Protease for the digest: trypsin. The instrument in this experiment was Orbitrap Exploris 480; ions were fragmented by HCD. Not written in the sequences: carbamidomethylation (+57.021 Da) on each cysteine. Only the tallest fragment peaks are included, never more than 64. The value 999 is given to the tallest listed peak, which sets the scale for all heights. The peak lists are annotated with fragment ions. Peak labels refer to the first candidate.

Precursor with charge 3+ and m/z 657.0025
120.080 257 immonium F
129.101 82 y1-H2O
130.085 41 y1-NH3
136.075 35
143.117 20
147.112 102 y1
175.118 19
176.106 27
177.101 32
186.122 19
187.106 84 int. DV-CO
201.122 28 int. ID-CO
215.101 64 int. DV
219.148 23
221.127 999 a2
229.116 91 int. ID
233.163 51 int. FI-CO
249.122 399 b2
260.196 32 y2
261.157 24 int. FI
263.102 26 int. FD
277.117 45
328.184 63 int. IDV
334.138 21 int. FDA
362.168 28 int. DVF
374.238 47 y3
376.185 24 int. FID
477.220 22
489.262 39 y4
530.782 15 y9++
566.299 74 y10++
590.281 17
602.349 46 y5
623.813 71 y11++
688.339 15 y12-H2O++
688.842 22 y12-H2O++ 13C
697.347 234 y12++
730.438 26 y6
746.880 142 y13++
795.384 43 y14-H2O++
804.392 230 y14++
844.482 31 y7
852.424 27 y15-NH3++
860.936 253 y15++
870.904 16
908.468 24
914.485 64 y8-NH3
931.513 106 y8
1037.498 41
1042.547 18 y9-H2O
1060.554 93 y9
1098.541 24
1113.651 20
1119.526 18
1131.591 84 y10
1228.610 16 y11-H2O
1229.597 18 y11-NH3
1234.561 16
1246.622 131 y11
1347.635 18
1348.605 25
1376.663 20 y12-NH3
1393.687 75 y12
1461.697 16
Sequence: TFIDVFDAQ[Deamidated]SNKLDNIK
Conf.: 99%
Formula: C88H137N21O30
Calculated monoisotopic mass: 1967.9840 Da
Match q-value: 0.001